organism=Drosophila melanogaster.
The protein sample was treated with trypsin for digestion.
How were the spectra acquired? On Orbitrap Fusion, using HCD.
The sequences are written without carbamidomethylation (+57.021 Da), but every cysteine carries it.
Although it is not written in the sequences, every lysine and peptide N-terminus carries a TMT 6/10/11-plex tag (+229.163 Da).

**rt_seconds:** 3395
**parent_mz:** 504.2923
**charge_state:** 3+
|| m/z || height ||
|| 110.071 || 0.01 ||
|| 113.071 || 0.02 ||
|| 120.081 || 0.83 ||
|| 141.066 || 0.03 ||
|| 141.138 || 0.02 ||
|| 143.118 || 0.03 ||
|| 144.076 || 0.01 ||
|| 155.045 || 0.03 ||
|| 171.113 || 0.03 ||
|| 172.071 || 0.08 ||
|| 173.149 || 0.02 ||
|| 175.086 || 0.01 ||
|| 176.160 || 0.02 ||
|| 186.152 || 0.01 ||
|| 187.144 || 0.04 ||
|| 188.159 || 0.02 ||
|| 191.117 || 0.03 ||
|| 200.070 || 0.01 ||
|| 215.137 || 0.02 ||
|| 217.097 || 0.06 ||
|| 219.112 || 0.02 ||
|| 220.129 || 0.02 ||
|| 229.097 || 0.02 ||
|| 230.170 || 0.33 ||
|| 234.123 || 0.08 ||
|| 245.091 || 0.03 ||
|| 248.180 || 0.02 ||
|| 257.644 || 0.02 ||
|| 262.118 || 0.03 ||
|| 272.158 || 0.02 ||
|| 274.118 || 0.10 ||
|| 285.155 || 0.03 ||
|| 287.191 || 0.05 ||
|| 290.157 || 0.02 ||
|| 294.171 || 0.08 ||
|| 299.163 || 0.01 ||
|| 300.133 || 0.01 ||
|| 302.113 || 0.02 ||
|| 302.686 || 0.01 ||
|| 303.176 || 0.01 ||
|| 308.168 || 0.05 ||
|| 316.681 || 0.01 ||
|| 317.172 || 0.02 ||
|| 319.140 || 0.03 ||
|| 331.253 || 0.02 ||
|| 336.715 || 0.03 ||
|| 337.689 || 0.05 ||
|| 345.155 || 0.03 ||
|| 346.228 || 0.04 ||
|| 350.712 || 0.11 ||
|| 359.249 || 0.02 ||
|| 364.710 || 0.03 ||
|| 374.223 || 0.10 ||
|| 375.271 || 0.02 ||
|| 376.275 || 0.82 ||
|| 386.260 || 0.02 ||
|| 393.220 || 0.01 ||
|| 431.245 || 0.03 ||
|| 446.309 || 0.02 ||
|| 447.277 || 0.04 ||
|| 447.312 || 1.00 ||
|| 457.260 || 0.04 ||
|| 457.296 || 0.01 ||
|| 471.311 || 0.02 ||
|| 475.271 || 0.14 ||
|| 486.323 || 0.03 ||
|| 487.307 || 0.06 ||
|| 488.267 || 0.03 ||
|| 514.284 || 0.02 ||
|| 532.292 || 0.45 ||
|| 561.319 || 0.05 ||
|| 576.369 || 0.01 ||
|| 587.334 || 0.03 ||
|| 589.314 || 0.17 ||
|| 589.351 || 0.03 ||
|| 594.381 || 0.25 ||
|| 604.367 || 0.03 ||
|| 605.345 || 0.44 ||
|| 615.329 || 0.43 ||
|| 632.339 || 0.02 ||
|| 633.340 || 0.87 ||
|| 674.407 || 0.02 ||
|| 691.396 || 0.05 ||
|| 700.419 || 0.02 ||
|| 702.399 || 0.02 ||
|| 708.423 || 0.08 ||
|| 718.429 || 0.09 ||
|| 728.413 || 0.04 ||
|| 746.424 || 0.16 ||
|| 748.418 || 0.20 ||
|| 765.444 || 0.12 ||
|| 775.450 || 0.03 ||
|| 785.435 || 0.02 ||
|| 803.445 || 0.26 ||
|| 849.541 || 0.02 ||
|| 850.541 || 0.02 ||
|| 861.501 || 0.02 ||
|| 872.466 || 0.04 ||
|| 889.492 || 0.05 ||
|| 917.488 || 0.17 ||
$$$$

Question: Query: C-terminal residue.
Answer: Lysine, K.

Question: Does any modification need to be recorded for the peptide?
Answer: None.

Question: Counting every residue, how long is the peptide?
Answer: Its length is 11 residues.

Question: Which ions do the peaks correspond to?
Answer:
imm. F: 120.081
int LG-CO: 143.118
int GN-CO: 144.076
int LG: 171.113
int GN: 172.071
int TL-CO: 187.144
int FA-CO: 191.117
int TL: 215.137
int FA: 219.112
whole tag: 230.170
int NF-CO: 234.123
int NF: 262.118
int GTL: 272.158
int LGN: 285.155
b1: 287.191
int GNF: 319.140
a2: 346.228
y1-NH3: 359.249
b2: 374.223
y1: 376.275
a3: 447.277
y2: 447.312
b3-H2O: 457.260
b3: 475.271
b4-H2O: 514.284
b4: 532.292
y3-H2O: 576.369
y3: 594.381
a5: 605.345
b5-H2O: 615.329
b5: 633.340
y4-NH3: 691.396
y4: 708.423
a6: 718.429
b6-H2O: 728.413
b6: 746.424
y5-NH3: 748.418
y5: 765.444
a7: 775.450
b7-H2O: 785.435
b7: 803.445
y6-NH3: 861.501
a8: 889.492
b8: 917.488

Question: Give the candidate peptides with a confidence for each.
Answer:
1. GSTGTLGNFAK (confident)

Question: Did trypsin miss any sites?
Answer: No site was missed.

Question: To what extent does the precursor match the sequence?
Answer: The expected m/z is 504.2925, making the error -0.4 ppm.

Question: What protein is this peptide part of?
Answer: Small ribosomal subunit protein uS5 (RpS2, P31009), residues 211 to 221.